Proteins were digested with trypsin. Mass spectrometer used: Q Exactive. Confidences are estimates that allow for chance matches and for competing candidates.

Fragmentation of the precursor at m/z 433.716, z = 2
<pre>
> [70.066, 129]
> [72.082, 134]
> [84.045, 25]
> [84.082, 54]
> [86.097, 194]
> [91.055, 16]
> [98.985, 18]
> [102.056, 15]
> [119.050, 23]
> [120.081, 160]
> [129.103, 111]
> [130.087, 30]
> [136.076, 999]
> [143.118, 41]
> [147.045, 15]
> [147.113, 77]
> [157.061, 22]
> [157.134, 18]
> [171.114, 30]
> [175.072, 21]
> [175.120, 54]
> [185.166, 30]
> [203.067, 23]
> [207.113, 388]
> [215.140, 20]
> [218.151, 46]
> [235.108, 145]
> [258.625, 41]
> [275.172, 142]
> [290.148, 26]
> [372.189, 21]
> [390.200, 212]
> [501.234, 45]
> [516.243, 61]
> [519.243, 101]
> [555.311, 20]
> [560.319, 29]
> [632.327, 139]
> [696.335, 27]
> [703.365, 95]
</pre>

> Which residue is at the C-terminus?
That is lysine (K).

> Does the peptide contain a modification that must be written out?
Yes - deamidation on N5.

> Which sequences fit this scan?
  YALEN[+0.9840]GAK, very strong, 99%

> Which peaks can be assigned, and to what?
Imm-E-H2O at 84.045 | Imm-K-NH3 at 84.082 | Imm-L/I at 86.097 | Imm-E at 102.056 | y1-H2O at 129.103 | y1-NH3 at 130.087 | Imm-Y at 136.076 | y1 at 147.113 | a2 at 207.113 | y2 at 218.151 | b2 at 235.108 | y3 at 275.172 | y4-H2O at 372.189 | y4 at 390.200 | y5-H2O at 501.234 | y5 at 519.243 | y6 at 632.327 | y7 at 703.365

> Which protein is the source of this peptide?
Phosphoglycerate kinase (FUG_LOCUS133264, A0A679NZP7, Gibberella zeae), residues 166 to 173 (not unique: other genes encoding it, 1).

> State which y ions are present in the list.
y1, y2, y3, y4, y5, y6 and y7.

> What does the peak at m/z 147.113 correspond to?
Peak at m/z 147.113, assigned y1: the last residue (K), charge 1+.

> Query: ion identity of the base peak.
m/z 136.076 is labelled Imm-Y, which refers to the immonium ion of tyrosine.